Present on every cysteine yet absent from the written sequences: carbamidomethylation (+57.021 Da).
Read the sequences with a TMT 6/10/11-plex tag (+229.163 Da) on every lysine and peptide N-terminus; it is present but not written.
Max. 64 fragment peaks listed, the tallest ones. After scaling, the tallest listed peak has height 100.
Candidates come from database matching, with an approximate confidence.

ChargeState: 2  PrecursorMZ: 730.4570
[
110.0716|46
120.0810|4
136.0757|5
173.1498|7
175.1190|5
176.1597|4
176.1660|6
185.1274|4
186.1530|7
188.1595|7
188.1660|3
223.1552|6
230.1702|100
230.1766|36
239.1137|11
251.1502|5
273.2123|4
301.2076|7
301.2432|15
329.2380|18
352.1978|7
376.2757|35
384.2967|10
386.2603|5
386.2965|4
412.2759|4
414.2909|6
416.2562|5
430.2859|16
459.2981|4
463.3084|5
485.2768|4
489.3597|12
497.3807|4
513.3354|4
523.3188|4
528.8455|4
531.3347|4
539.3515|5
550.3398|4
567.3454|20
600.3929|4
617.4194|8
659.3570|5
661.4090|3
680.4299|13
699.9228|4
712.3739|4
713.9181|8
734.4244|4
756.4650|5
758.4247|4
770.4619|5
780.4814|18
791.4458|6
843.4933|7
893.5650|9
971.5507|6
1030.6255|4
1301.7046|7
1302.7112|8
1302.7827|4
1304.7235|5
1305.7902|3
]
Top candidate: VTHLYQLK (prob. 99%)
Modifications: only the fixed ones | Calculated mass: 1458.8964 Da | Precursor mass error: +2.1 ppm | Share of listed intensity explained: 62% | Protein's organism: Homo sapiens
Labelled peaks:
376.28,y1
489.36,y2
617.42,y3
780.48,y4
893.57,y5
1030.63,y6
329.24,b1
430.29,b2
567.35,b3
680.43,b4
843.49,b5
971.55,b6
600.39,y3-NH3
412.28,b2-H2O
301.24,a1
539.35,a3
223.16,int. HL-CO
239.11,int. TH
251.15,int. HL
352.20,int. THL
110.07,imm(H)
136.08,imm(Y)
230.17,whole tag

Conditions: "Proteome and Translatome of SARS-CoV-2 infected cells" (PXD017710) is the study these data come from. The material is from Homo sapiens. Sample details: run type: fraction series; material: cells; fraction: 7. Digestion enzyme: trypsin. Instrument and fragmentation method: Q Exactive HF, HCD.